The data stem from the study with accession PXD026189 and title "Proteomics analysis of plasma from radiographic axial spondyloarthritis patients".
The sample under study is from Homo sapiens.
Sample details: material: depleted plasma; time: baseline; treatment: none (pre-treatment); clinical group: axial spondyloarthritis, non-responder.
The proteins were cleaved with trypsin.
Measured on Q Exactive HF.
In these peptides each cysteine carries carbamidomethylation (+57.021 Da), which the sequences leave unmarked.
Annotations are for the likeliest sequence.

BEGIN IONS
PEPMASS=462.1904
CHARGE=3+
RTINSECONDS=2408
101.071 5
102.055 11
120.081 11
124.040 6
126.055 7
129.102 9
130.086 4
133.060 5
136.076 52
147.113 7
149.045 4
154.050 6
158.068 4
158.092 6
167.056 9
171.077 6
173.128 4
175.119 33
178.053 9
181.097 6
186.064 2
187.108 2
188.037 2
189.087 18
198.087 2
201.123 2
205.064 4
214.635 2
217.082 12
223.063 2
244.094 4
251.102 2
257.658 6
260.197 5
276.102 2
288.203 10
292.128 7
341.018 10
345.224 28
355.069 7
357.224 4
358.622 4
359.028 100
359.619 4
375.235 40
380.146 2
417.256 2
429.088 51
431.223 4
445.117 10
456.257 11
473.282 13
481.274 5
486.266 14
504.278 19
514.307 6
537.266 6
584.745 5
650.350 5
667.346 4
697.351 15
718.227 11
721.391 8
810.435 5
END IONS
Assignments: y1 +R 175.119; y2 +L 288.203; y3 +S 375.235; y4 +E 504.278; y5 +Y 667.346; y9++ 584.745; b2 +SE 217.082; b3 +Y 380.146; b6 +QAD[+23.9581] 718.227; y1-NH3 158.092; y3-H2O 357.224; y4-H2O 486.266; a2 189.087; Q immonium 101.071; E immonium 102.055; Y immonium 136.076
Assignment: SEYQADYESLR plus an aluminium ion in place of three protons (+23.958 Da), site not determined [good, 90%]
Source protein: Apolipoprotein B-100 (APOB, P04114) | Position in protein: 1600-1610 | Taxon: Homo sapiens